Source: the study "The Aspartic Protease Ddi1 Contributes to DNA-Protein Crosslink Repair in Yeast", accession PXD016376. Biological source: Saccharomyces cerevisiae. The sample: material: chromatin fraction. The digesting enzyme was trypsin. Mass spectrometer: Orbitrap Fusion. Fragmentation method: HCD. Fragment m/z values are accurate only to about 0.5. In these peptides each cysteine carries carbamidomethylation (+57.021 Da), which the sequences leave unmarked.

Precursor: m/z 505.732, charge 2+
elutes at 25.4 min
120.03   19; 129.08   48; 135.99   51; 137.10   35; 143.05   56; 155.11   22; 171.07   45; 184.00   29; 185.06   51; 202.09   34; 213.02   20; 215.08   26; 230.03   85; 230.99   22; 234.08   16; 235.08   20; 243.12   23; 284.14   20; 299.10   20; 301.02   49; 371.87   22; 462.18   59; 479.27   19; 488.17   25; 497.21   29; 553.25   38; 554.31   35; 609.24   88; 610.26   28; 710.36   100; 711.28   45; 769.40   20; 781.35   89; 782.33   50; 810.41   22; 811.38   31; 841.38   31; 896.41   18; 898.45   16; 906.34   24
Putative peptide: NDATFYNR[Label:13C(6)15N(4)]
ID confidence: 0.99
Intensity explained: 56%; Backbone bonds with an ion: 7 of 7; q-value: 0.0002; Species: Saccharomyces cerevisiae; Observed mass: 1009.449 Da; Order not fixed by the main ion series: none
Interpreted peaks: 185.06 -> y1 | 299.10 -> y2 | 462.18 -> y3 | 609.24 -> y4 | 710.36 -> y5 | 781.35 -> y6 | 896.41 -> y7 | 230.03 -> b2 | 301.02 -> b3 | 213.02 -> b2-NH3 | 284.14 -> b3-NH3 | 202.09 -> a2 | 120.03 -> immonium F | 135.99 -> immonium Y | 610.26 -> y4 13C | 711.28 -> y5 13C | 782.33 -> y6 13C